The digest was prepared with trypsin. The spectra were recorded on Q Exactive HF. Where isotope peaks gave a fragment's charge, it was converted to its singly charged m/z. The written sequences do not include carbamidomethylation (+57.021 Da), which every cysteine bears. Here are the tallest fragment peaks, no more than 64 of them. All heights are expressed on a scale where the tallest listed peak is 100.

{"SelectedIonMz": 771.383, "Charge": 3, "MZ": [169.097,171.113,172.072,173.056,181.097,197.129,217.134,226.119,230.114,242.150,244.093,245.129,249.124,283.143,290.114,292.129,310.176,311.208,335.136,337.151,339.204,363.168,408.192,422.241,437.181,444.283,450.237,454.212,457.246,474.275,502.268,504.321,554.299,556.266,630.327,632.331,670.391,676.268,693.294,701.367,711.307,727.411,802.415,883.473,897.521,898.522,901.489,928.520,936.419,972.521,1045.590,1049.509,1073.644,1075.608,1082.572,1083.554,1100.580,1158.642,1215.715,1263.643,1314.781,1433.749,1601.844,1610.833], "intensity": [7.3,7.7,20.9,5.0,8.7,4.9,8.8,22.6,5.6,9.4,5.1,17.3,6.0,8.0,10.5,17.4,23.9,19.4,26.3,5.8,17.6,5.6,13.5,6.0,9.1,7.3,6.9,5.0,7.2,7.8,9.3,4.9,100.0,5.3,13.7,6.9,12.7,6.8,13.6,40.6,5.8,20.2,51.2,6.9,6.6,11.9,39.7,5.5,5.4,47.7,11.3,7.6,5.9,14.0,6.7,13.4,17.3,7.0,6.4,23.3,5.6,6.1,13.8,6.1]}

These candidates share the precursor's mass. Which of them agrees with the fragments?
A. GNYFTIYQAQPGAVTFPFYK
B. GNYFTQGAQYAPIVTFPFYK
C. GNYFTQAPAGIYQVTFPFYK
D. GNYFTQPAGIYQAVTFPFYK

Chosen: D (GNYFTQPAGIYQAVTFPFYK). Per candidate, the matched b and y ions number 9 for A, 10 for B, 11 for C and 17 for D.

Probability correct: 99%
Peaks accounted for: 169.097 is internal PA, 171.113 is internal GI, 172.072 is b(2), 217.134 is internal FP-CO, 226.119 is internal QP, 230.114 is internal TQ, 242.150 is internal AGI, 245.129 is internal FP, 249.124 is internal FT, 292.129 is internal YQ, 310.176 is y(2), 335.136 is b(3), 339.204 is internal PAGI, 363.168 is internal YQA, 408.192 is internal PFY, 457.246 is y(3), 502.268 is internal PAGIY, 554.299 is y(4), 630.327 is internal PAGIYQ, 632.331 is y(10) 2+, 693.294 is b(6)-H2O, 701.367 is y(5), 711.307 is b(6), 802.415 is y(6), 883.473 is y(7)-H2O, 901.489 is y(7), 936.419 is b(9), 972.521 is y(8), 1049.509 is b(10), 1082.572 is y(9)-H2O, 1083.554 is y(9)-NH3, 1100.580 is y(9), 1263.643 is y(10), 1433.749 is y(12), 1601.844 is y(14)